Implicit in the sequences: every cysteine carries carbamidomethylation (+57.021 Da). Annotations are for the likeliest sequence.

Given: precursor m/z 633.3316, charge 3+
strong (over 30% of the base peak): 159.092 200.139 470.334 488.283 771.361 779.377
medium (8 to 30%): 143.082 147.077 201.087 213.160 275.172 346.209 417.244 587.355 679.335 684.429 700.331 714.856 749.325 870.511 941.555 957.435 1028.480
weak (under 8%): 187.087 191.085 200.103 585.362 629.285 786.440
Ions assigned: 143.082 [internal-AA], 159.092 [W immonium], 201.087 [internal-EA], 470.334 [y4], 585.362 [y5], 629.285 [b5], 684.429 [y6], 700.331 [b6], 771.361 [b7], 870.511 [y7], 941.555 [y8], 957.435 [b8], 1028.480 [b9]
Assignment: RDEVEAAWAWVDPIIK
Confidence in the match: high, 99%
Modifications: none | Calculated monoisotopic mass: 1896.9734 Da | Precursor error: -0.2 ppm | Explained intensity: 56% | Protein match: Glucose-6-phosphate 1-dehydrogenase (zwf, Q88C32) | Species: Pseudomonas putida | Measured neutral mass: 1896.973 Da | Order not shown by the fragments: R1-E5, P13-K16

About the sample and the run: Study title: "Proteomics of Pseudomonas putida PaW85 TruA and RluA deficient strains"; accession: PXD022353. Source species: Pseudomonas putida KT2440. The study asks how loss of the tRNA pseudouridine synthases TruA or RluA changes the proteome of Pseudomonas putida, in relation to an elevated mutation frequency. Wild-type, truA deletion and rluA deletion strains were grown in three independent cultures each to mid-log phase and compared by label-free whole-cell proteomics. Sample conditions: strain: PaW85 (KT2440 isogenic); material: whole cells; genotype: wild type; medium: M9 glucose + casamino acids; time: mid-log phase. Cleavage enzyme: trypsin. Spectra from LTQ Orbitrap XL.